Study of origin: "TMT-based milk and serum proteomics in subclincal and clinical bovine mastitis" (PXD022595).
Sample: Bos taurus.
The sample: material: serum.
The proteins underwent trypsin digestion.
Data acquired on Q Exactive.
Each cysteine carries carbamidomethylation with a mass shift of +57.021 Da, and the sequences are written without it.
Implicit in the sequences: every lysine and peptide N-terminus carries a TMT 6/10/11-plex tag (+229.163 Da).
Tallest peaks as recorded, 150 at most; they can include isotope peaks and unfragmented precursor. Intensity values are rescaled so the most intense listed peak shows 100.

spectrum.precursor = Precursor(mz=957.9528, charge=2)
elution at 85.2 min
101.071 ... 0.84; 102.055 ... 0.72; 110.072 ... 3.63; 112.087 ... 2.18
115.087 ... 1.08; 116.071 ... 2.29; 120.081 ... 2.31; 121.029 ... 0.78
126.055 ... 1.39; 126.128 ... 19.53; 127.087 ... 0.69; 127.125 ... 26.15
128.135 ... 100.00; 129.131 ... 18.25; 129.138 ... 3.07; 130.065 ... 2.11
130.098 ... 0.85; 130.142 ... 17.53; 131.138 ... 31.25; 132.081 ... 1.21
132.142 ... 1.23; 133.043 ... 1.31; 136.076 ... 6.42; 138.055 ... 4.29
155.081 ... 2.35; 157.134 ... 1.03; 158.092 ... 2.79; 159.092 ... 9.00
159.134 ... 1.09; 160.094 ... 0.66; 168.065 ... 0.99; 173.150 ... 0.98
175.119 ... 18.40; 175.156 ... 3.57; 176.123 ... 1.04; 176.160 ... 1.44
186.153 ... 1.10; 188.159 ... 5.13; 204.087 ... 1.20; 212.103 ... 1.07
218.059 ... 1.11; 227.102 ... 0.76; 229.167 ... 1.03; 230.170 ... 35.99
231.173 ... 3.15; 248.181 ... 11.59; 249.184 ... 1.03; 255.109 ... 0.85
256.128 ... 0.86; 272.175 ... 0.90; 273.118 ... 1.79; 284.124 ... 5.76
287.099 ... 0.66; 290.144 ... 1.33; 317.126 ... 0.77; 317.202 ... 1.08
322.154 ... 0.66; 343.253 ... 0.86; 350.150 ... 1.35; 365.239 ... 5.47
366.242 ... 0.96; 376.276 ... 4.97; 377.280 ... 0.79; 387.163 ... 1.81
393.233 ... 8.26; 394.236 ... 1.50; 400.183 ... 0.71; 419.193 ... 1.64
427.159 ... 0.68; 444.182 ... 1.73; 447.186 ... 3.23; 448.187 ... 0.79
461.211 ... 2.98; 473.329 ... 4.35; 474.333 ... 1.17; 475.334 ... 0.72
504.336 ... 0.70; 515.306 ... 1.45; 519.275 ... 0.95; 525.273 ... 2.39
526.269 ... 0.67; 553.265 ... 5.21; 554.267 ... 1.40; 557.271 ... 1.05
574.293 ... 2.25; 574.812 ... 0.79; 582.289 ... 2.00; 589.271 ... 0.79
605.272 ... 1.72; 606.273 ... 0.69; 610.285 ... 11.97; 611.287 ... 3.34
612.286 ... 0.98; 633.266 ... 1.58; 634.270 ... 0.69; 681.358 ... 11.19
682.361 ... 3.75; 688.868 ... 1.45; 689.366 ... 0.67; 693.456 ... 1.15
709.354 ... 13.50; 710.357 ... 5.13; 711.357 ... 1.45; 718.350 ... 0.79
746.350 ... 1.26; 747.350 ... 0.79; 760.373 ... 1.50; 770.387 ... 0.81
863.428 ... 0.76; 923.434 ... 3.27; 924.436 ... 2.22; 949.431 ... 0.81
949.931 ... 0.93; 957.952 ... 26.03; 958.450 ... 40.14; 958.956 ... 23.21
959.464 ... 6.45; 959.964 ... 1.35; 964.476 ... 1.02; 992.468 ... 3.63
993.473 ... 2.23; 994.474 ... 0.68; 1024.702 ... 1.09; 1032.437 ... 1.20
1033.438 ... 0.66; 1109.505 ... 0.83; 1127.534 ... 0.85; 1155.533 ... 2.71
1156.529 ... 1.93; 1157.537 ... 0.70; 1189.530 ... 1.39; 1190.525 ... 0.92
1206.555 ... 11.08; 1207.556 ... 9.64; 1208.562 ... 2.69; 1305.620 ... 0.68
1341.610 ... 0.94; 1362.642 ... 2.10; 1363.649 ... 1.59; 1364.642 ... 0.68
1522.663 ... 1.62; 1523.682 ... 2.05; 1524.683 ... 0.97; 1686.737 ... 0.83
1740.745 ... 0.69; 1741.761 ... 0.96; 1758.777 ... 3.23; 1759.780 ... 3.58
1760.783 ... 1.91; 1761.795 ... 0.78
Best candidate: YCGVPGEYWLGNDR - confident, 99%
Precursor error: -1.2 ppm
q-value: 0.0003
Precursor neutral mass: 1913.891 Da
Identified fragments:
128.135: reporter ion
958.450: precursor^2 isotope
230.170: cleaved tag
131.138: reporter ion
127.125: reporter ion
957.952: precursor^2
958.956: precursor^2 2nd isotope
126.128: reporter ion
175.119: y1
129.131: reporter ion
130.142: reporter ion
709.354: b4
610.285: b3
681.358: a4
1206.555: y10
1207.556: y10 isotope
159.092: W immonium
393.233: b1
959.464: precursor^2 3rd isotope
136.076: Y immonium
284.124: int PGE
365.239: a1
553.265: b2
710.357: b4 isotope
682.361: a4 isotope
992.468: b7
611.287: b3 isotope
923.434: y7
447.186: int PGEY
231.173: cleaved tag isotope
129.138: reporter ion
461.211: y4
158.092: y1-NH3
1155.533: b8
1208.562: y10 2nd isotope
525.273: a2
155.081: int PG
574.293: y5
993.473: b7 isotope
924.436: y7 isotope
112.087: R-NH3 immonium
1362.642: y12
582.289: a3
1156.529: b8 isotope
387.163: y3-NH3
273.118: y2-NH3
444.182: y4-NH3
1522.663: y13
1363.649: y12 isotope
633.266: int PGEYW
394.236: b1 isotope
760.373: y6
711.357: b4 2nd isotope
554.267: b2 isotope
1189.530: y10-NH3
350.150: int YW
290.144: y2
133.043: C(cam) immonium
746.350: int PGEYWL
132.142: reporter ion isotope
218.059: int CG
557.271: y5-NH3
176.123: y1 isotope
964.476: a7
612.286: b3 2nd isotope
366.242: a1 isotope
1341.610: b9
949.931: precursor-NH3^2 isotope
1190.525: y10-NH3 isotope
1127.534: a8
1109.505: y9
949.431: precursor-NH3^2
448.187: int PGEY isotope
747.350: int PGEYWL isotope
317.126: int CGV
863.428: b6
102.055: E immonium
400.183: int LGND
1157.537: b8 2nd isotope
127.087: int PG-CO
634.270: int PGEYW isotope
1305.620: y11
994.474: b7 2nd isotope
1364.642: y12 2nd isotope
287.099: int GND
322.154: int YW-CO
160.094: W immonium isotope